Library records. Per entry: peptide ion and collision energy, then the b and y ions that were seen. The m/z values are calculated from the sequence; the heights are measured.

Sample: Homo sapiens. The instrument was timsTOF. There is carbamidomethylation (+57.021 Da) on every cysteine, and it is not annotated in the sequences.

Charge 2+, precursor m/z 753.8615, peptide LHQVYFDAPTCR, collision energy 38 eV
```
251.150 513 "b2";
379.209 531 "b3";
436.197 234 "y3";
478.277 612 "b4";
533.250 999 "y4";
604.287 900 "y5";
641.341 513 "b5";
866.383 531 "y7";
903.436 756 "b7";
974.473 486 "b8";
1029.446 774 "y8";
1128.514 459 "y9";
1172.573 261 "b10";
1256.573 576 "y10"
```

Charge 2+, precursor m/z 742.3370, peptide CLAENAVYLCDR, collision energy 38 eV
```
274.122 343 "b2";
345.159 578 "b3";
450.177 572 "y3";
474.202 380 "b4";
563.261 370 "y4";
588.245 146 "b5";
659.282 599 "b6";
726.324 999 "y5";
758.350 375 "b7";
825.392 536 "y6";
896.429 297 "y7";
921.413 276 "b8";
1010.472 291 "y8";
1139.515 427 "y9";
1210.552 593 "y10"
```

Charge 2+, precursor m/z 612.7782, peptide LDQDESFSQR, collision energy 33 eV
```
303.178 845 "y2";
390.210 471 "y3";
537.278 577 "y4";
624.310 999 "y5";
753.353 173 "y6";
868.380 596 "y7";
996.438 663 "y8";
1111.465 817 "y9"
```

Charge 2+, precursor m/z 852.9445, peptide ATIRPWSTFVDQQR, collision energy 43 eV
```
431.236 856 "y3";
442.277 999 "b4";
792.400 816 "y6";
913.489 296 "b8";
1159.626 887 "b10";
1166.559 408 "y9";
1263.612 530 "y10";
1274.653 632 "b11"
```

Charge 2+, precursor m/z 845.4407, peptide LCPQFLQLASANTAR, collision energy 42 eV
```
274.122 448 "b2";
347.204 331 "y3";
461.247 413 "y4";
499.233 999 "b4";
532.284 475 "y5";
619.316 517 "y6";
646.302 620 "b5";
690.353 689 "y7";
759.386 193 "b6";
803.437 806 "y8";
887.444 324 "b7";
931.496 434 "y9";
1044.580 613 "y10";
1158.598 565 "b10";
1191.648 351 "y11";
1319.707 200 "y12";
1416.759 152 "y13"
```

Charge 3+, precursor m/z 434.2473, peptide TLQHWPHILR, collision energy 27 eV
```
288.203 611 "y2";
318.203 679 "y5++";
401.287 723 "y3";
479.772 962 "y7++";
480.257 283 "b4";
538.346 485 "y4";
635.399 999 "y5";
821.478 537 "y6";
958.537 186 "y7"
```

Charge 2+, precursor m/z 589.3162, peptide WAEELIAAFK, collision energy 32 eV
```
365.218 583 "y3";
436.255 904 "y4";
549.340 595 "y5";
662.424 749 "y6";
791.466 345 "y7";
884.451 250 "b8";
920.509 369 "y8";
991.546 999 "y9"
```

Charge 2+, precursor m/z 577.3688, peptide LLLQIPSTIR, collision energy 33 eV
```
476.283 488 "y4";
573.336 999 "y5";
581.402 440 "b5";
686.420 488 "y6";
814.478 252 "y7";
927.562 645 "y8";
1040.646 440 "y9"
```

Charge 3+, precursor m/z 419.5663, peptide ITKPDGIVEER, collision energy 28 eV
```
304.162 290 "y2";
433.204 451 "y3";
457.733 806 "y8++";
532.273 999 "y4";
555.314 464 "b5";
612.335 580 "b6";
702.378 503 "y6";
725.419 483 "b7";
817.405 290 "y7";
914.458 599 "y8"
```